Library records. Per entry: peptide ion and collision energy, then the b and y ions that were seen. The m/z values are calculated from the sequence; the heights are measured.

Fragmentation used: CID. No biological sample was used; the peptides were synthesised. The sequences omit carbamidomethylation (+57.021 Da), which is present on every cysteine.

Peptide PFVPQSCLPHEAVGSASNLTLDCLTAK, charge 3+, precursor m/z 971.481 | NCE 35
344.197  6 "b3"; 592.312  4 "y5"; 646.808  1 "b11++"; 682.327  4 "b12++"; 707.339  6 "y6"; 731.861  7 "b13++"; 760.372  3 "b14++"; 803.888  3 "b15++";
816.371  2 "b7"; 820.423  5 "y7"; 839.406  5 "b16++"; 882.922  3 "b17++"; 921.471  12 "y8"; 929.455  3 "b8"; 939.944  6 "b18++"; 943.967  5 "y18++";
992.494  6 "y19++"; 996.486  8 "b19++"; 1034.555  5 "y9"; 1047.010  4 "b20++"; 1049.036  2 "y20++"; 1103.552  5 "b21++"; 1148.598  7 "y10"; 1161.065  5 "b22++";
1163.567  1 "b10"; 1172.567  3 "y22++"; 1235.630  9 "y11"; 1236.597  5 "y23++"; 1241.080  2 "b23++"; 1285.123  100 "y24++"; 1297.623  4 "b24++"; 1306.667  3 "y12";
1334.657  9 "y25++"; 1348.146  3 "b25++"; 1363.646  2 "b12"; 1383.665  2 "b26++"; 1393.699  3 "y13"; 1450.721  8 "y14"; 1462.715  1 "b13"; 1549.789  2 "y15"

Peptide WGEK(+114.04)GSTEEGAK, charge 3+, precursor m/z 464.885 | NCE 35
147.113  5 "y1"; 202.611  1 "y4++"; 218.150  3 "y2"; 244.108  11 "b2"; 267.132  4 "y5++"; 275.171  27 "y3"; 308.148  24 "b4++"; 317.656  52 "y6++";
336.659  27 "b5++"; 361.172  24 "y7++"; 373.151  20 "b3"; 380.175  31 "b6++"; 389.682  16 "y8++"; 404.214  67 "y4"; 430.698  20 "b7++"; 495.220  13 "b8++";
510.751  24 "y9++"; 533.257  88 "y5"; 559.741  9 "b9++"; 575.273  37 "y10++"; 588.252  16 "b10++"; 603.784  100 "y11++"; 615.289  23 "b4"; 623.770  13 "b11++";
634.304  96 "y6"; 672.310  24 "b5"; 721.336  22 "y7"; 759.342  15 "b6"; 778.358  23 "y8"; 860.390  4 "b7"

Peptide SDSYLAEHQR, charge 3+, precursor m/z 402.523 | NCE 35
175.119  4 "y1"; 203.066  14 "b2"; 290.098  1 "b3"; 320.662  6 "y5++"; 377.204  18 "y6++"; 458.735  10 "y7++"; 502.251  100 "y8++"; 559.765  7 "y9++"

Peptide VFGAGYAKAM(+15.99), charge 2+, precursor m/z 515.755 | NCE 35
166.053  2 "y1"; 237.090  3 "y2"; 247.144  24 "b2"; 304.166  21 "b3"; 365.185  9 "y3"; 375.203  20 "b4"; 392.687  4 "y8++"; 432.224  16 "b5";
433.232  2 "b9++"; 436.222  34 "y4"; 466.221  16 "y9++"; 595.287  18 "b6"; 599.286  22 "y5"; 656.307  73 "y6"; 666.325  7 "b7"; 727.344  12 "y7";
784.366  100 "y8"; 794.420  3 "b8"; 865.457  6 "b9"; 931.434  3 "y9"

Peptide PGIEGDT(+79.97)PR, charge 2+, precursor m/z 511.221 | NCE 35
155.081  6 "b2"; 175.119  7 "y1"; 268.166  8 "b3"; 272.172  100 "y2"; 397.208  18 "b4"; 434.184  2 "y7++"; 453.186  14 "y3"; 454.230  4 "b5";
462.695  37 "y8++"; 568.213  3 "y4"; 569.257  10 "b6"; 625.234  28 "y5"; 750.271  8 "b7"; 754.277  10 "y6"; 867.361  6 "y7"; 924.382  7 "y8"

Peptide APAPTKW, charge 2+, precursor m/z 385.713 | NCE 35
169.097  27 "b2"; 205.097  7 "y1"; 240.134  25 "b3"; 266.150  7 "y4++"; 301.668  29 "y5++"; 333.192  2 "y2"; 337.187  1 "b4"; 350.195  100 "y6++";
434.240  3 "y3"; 438.235  1 "b5"; 531.293  56 "y4"; 566.330  11 "b6"; 602.330  49 "y5"; 699.382  3 "y6"

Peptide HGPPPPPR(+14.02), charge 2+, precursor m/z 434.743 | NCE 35
195.088  28 "b2"; 240.650  6 "y4++"; 289.176  11 "y5++"; 337.703  100 "y6++"; 366.214  6 "y7++"; 383.240  1 "y3"; 389.193  1 "b4"; 480.293  10 "y4";
577.346  20 "y5"; 674.398  50 "y6"; 731.420  13 "y7"

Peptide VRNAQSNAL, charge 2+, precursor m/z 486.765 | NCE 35
203.139  6 "y2"; 256.177  3 "b2"; 317.182  2 "y3"; 385.699  6 "b7++"; 404.214  29 "y4"; 421.217  100 "b8++"; 441.257  4 "b4"; 532.273  2 "y5";
569.315  24 "b5"; 656.347  6 "b6"; 717.353  4 "y7"; 770.390  12 "b7"; 841.427  10 "b8"

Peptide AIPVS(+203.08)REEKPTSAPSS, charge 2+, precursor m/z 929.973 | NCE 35
290.135  9 "y3"; 361.172  5 "y4"; 381.250  2 "b4"; 549.251  1 "y6"; 607.325  2 "b9++"; 646.304  47 "y7"; 655.851  1 "b10++"; 671.361  3 "b5";
749.891  3 "b12++"; 774.399  19 "y8"; 785.410  5 "b13++"; 833.936  3 "b14++"; 837.913  100 "y14++"; 877.452  3 "b15++"; 894.455  6 "y15++"; 903.442  4 "y9";
956.505  4 "b7"; 1032.484  2 "y10"; 1085.547  15 "b8"; 1188.585  3 "y11"; 1213.642  54 "b9"; 1411.743  1 "b11"; 1478.697  2 "y12"; 1498.775  3 "b12";
1569.812  18 "b13"; 1577.765  2 "y13"; 1674.818  3 "y14"

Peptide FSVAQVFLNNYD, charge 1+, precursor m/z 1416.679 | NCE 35
632.340  5 "b6"; 638.278  3 "y5"; 779.409  9 "b7"; 785.346  20 "y6"; 884.415  8 "y7"; 892.493  17 "b8"; 1006.536  13 "b9"; 1012.473  6 "y8";
1083.510  6 "y9"; 1120.579  25 "b10"; 1182.579  5 "y10"; 1269.611  1 "y11"; 1283.642  100 "b11"

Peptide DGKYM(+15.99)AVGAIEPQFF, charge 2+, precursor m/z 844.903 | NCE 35
313.155  6 "y2"; 441.213  3 "y3"; 464.214  2 "b4"; 538.266  81 "y4"; 611.249  9 "b5"; 667.309  34 "y5"; 682.286  11 "b6"; 688.829  7 "b13++";
758.879  2 "y13++"; 762.364  52 "b14++"; 780.393  10 "y6"; 781.355  77 "b7"; 787.390  4 "y14++"; 851.430  2 "y7"; 908.451  62 "y8"; 909.413  36 "b9";
1007.520  14 "y9"; 1022.498  66 "b10"; 1078.557  11 "y10"; 1151.540  100 "b11"; 1225.592  3 "y11"; 1248.593  1 "b12"; 1376.651  12 "b13"; 1388.656  4 "y12"

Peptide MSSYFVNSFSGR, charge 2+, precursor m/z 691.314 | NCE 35
219.080  4 "b2"; 232.140  5 "y2"; 306.112  3 "b3"; 319.172  15 "y3"; 457.230  4 "y8++"; 466.241  19 "y4"; 469.175  10 "b4"; 538.762  4 "y9++";
553.273  39 "y5"; 582.278  7 "y10++"; 616.244  18 "b5"; 625.794  9 "y11++"; 667.316  100 "y6"; 715.312  17 "b6"; 766.384  78 "y7"; 829.355  10 "b7";
913.453  91 "y8"; 916.387  6 "b8"; 1063.455  5 "b9"; 1076.516  22 "y9"; 1150.487  4 "b10"; 1163.548  28 "y10"; 1207.509  2 "b11"; 1250.580  7 "y11"

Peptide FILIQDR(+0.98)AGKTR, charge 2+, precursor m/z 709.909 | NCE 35
261.160  2 "b2"; 276.167  1 "y2"; 374.244  4 "b3"; 461.283  2 "y4"; 487.328  1 "b4"; 523.291  2 "y9++"; 532.320  5 "y5"; 579.833  5 "y10++";
636.375  1 "y11++"; 689.405  100 "y6"; 730.413  2 "b6"; 804.432  2 "y7"; 932.491  4 "y8"; 1045.575  2 "y9"; 1158.659  1 "y10"

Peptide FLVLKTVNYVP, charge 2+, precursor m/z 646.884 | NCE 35
261.160  2 "b2"; 360.228  3 "b3"; 473.312  3 "b4"; 539.818  22 "b9++"; 589.353  100 "b10++"; 591.314  2 "y5"; 601.407  5 "b5"; 801.523  2 "b7";
820.456  2 "y7"; 915.566  1 "b8"; 933.540  1 "y8"; 1032.609  3 "y9"; 1078.630  10 "b9"; 1177.698  52 "b10"